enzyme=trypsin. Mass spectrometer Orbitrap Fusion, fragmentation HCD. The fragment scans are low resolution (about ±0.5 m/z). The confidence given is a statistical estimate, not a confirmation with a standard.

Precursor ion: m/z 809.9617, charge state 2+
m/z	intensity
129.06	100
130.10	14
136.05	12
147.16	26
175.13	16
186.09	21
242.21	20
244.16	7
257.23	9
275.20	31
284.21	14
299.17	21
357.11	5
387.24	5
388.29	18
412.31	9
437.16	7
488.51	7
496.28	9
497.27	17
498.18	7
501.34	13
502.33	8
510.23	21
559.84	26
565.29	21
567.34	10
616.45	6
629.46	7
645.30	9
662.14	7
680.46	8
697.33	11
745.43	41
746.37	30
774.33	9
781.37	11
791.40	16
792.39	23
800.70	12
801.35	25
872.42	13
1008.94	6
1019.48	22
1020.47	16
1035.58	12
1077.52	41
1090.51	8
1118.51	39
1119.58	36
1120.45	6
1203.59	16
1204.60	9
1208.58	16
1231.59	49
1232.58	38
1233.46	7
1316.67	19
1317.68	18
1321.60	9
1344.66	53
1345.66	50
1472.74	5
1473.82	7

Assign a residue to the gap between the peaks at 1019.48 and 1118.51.
The spacing comes out at 99.03. That corresponds to valine (V), residue mass 99.07.

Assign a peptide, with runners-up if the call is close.
RTELENEFVLLKK
Match probability: 99%
Other contenders: none close

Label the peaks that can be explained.
y1: 147.16
y2: 275.20
y3: 388.29
y4: 501.34
y8^2+: 496.28
y9: 1119.58
b3: 387.24
b5: 629.46
b7: 872.42
b8: 1019.48
b8^2+: 510.23
b9: 1118.51
b9^2+: 559.84
b10: 1231.59
b10^2+: 616.45
b11: 1344.66
b12: 1472.74
y2-H2O: 257.23
a1: 129.06
a9: 1090.51
a10: 1203.59
a11: 1316.67
b8 isotope: 1020.47
y9 isotope: 1120.45
b11 isotope: 1345.66

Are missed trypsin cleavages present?
2 missed: after R1 and K12.

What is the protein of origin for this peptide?
Keratin, type II cytoskeletal 8 (P08776), residues 194 to 206 (not unique: other genes encoding it, 2).

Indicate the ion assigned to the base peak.
mz=129.06; ion=a1; description=the first residue (R), charge 1+, minus CO

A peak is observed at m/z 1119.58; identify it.
It is y9 at m/z 1119.58: the last 9 residues (ENEFVLLKK), charge 1+.